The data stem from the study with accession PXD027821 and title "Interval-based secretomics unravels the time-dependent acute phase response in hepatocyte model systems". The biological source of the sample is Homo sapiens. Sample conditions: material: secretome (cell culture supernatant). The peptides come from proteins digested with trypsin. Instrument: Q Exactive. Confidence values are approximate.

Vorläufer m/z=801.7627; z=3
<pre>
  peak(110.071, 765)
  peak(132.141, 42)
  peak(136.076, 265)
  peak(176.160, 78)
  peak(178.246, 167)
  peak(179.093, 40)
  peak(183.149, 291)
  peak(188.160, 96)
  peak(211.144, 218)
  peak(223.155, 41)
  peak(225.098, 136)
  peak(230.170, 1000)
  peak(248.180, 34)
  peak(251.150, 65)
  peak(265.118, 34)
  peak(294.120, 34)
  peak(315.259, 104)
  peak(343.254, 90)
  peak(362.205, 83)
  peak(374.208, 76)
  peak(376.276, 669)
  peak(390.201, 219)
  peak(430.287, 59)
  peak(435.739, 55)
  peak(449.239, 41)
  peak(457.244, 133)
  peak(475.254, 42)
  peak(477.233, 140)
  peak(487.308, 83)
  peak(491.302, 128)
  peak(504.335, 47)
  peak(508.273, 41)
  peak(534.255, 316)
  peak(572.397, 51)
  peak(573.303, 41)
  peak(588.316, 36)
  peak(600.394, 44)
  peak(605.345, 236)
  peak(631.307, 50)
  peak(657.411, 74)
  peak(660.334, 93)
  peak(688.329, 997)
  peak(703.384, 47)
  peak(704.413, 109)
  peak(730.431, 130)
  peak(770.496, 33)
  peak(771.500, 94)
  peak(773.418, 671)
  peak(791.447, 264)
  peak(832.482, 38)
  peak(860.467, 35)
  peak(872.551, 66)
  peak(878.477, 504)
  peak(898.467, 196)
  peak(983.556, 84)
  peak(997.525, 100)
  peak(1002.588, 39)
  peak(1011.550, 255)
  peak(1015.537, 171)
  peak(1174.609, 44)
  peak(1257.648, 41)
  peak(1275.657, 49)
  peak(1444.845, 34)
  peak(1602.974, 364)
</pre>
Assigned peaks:
- y1 +K[TMT6plex], 376.276
- y2 +D, 491.302
- y3 +N, 605.345
- y4 +V, 704.413
- y5 +S, 791.447
- y6 +S, 878.477
- y7 +H, 1015.537
- y7²⁺, 508.273
- b1 +[TMT6plex]-C[Carbamidomethyl], 390.201
- b2 +S, 477.233
- b3 +G, 534.255
- b4 +P, 631.307
- b5 +G, 688.329
- b7 +LP, 898.467
- b8 +L, 1011.550
- b9 +Y, 1174.609
- b10 +T, 1275.657
- y3-NH3, 588.316
- y6-H2O, 860.467
- y7-H2O, 997.525
- b10-H2O, 1257.648
- a1, 362.205
- a2, 449.239
- a5, 660.334
- a8, 983.556
- internal LP-CO, 183.149
- internal LP, 211.144
- internal LH-CO, 223.155
- internal HS, 225.098
- internal LH, 251.150
- internal YT, 265.118
- internal PLY, 374.208
- internal PLYT, 475.254
- H immonium, 110.071
- Y immonium, 136.076
- cleaved tag, 230.170
Match: [TMT6plex]-C[Carbamidomethyl]SGPGLPLYTLHSSVNDK[TMT6plex] [near certain]
Theoretical neutral mass: 2402.2670 Da; Cleavages seen: 16 of 17; Source protein: Dipeptidyl peptidase 4 (DPP4, P27487); Residues: 472-489; Organism: Homo sapiens; Order not fixed by the main ion series: L6-P7